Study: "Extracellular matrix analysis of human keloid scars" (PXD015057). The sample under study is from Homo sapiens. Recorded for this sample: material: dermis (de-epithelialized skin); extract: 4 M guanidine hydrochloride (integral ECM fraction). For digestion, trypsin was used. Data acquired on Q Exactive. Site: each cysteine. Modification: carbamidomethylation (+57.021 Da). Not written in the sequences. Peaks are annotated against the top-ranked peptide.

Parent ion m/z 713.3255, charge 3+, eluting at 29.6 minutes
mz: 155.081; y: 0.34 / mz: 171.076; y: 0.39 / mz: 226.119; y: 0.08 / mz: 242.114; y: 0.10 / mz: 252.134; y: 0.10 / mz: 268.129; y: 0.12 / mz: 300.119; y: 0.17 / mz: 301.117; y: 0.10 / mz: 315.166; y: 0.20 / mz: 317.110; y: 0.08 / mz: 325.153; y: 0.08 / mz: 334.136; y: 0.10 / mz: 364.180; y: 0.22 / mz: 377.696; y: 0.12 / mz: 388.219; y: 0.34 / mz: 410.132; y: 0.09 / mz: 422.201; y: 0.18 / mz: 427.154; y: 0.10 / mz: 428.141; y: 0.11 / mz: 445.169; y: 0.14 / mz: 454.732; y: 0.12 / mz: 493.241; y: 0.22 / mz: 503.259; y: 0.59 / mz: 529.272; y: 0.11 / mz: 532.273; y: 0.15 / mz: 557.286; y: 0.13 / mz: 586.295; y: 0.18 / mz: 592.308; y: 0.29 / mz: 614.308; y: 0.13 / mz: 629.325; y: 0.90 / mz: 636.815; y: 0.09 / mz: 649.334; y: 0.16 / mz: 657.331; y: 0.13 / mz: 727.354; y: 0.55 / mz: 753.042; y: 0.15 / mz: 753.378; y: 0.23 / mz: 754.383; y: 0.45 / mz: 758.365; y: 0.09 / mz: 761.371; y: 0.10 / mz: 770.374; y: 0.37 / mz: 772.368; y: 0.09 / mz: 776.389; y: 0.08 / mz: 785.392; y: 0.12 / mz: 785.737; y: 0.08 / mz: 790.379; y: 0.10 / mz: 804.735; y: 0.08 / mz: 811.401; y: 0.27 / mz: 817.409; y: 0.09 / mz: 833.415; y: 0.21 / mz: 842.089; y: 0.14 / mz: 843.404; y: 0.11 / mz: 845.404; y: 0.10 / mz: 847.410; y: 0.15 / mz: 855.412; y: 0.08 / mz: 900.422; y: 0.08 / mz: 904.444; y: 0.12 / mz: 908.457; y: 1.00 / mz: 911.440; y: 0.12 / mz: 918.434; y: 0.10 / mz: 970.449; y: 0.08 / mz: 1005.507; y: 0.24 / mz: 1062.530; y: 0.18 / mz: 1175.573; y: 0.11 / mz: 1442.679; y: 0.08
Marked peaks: int PGS at 242.114; int PGP at 252.134; int GPP[+15.9949] at 268.129; y7(2+) at 315.166; b4 at 317.110; int GPP[+15.9949]G at 325.153; y4 at 388.219; int PGPP[+15.9949]G at 422.201; b5-H2O at 427.154; b5-NH3 at 428.141; b5 at 445.169; y11(2+) at 503.259; y6 at 532.273; y7 at 629.325; y14(2+) at 636.815; y17-H2O(2+) at 761.371; y17(2+) at 770.374; y8 at 776.389; y18-NH3(2+) at 790.379; y9 at 833.415; y19(2+) at 847.410; y10 at 904.444; y20(2+) at 911.440; y11 at 1005.507; y12 at 1062.530; y13 at 1175.573; y16 at 1442.679
Rank 1: GSDGQPGPP[+15.9949]GPP[+15.9949]GTAGFPGSP[+15.9949]GAK
Confidence: very low